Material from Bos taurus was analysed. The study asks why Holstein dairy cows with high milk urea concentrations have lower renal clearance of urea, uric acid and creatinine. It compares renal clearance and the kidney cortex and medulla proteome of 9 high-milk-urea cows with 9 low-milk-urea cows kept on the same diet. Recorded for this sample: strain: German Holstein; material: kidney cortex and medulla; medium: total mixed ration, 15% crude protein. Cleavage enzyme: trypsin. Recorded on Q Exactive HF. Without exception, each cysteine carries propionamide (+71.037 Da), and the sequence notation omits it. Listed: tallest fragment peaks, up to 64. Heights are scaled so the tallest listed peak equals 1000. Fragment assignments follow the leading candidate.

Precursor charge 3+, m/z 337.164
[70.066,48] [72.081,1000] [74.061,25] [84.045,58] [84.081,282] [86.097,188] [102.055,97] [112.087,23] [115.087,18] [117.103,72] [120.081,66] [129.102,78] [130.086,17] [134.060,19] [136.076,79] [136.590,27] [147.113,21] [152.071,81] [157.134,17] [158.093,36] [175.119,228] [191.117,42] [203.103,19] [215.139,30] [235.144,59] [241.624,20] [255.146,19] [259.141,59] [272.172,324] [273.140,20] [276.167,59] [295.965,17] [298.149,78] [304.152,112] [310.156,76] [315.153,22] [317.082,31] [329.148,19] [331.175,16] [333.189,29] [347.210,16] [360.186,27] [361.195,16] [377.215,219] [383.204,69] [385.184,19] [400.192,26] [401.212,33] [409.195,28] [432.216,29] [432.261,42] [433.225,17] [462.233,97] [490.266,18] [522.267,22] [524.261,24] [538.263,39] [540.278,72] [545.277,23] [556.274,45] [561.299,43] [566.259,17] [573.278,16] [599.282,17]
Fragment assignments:
m/z 272.172: y2
m/z 84.081: imm(K-NH3)
m/z 175.119: y1
m/z 102.055: imm(E)
m/z 462.233: b4
m/z 383.204: y3-H2O
m/z 120.081: imm(F)
m/z 84.045: imm(E-H2O)
m/z 70.066: imm(P)
m/z 158.093: y1-NH3
m/z 401.212: y3
m/z 136.590: y2^2
m/z 112.087: imm(R-NH3)
m/z 255.146: y2-NH3
m/z 599.282: y5-CH4SO
m/z 347.210: b3
Putative peptide: KAFDM(ox)EPR
Reliability: 0.99
Calculated mass: 1008.4699 Da; Intensity explained: 32%; Bonds covered: 5 of 7; Protein's organism: Bos taurus; Neutral mass: 1008.470 Da; Residues whose order the peaks leave open: K1-F3